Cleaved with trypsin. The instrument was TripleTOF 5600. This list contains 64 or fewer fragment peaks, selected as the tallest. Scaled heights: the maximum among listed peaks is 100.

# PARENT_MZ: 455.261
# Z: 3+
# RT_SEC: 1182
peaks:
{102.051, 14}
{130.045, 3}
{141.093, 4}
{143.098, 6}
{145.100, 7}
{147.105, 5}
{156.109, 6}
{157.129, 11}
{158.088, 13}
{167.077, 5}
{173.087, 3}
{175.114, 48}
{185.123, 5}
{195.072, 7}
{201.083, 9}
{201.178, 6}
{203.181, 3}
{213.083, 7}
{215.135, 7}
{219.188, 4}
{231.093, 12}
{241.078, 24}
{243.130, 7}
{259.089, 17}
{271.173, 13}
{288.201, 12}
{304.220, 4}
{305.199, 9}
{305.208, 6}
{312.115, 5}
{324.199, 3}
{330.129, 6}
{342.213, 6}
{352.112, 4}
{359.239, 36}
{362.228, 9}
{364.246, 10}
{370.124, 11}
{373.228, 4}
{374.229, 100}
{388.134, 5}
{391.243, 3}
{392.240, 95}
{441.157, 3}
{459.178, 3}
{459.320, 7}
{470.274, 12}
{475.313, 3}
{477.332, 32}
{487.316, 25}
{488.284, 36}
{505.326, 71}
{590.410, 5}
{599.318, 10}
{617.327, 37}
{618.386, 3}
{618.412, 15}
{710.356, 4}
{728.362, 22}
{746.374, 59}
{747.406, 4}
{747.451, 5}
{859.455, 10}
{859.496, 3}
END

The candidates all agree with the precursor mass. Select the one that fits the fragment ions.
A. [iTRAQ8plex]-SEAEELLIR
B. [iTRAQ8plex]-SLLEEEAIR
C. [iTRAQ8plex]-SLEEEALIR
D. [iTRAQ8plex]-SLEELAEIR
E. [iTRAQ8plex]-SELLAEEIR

Pick B, [iTRAQ8plex]-SLLEEEAIR.

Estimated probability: 99%
Labelled peaks:
* 288.201 = y2
* 359.239 = y3
* 488.284 = y4
* 617.327 = y5
* 746.374 = y6
* 859.455 = y7
* 392.240 = b1
* 505.326 = b2
* 618.412 = b3
* 747.451 = b4
* 271.173 = y2-NH3
* 342.213 = y3-NH3
* 470.274 = y4-H2O
* 599.318 = y5-H2O
* 728.362 = y6-H2O
* 487.316 = b2-H2O
* 364.246 = a1
* 477.332 = a2
* 590.410 = a3
* 330.129 = internal EEA
* 370.124 = internal EEE-H2O
* 388.134 = internal EEE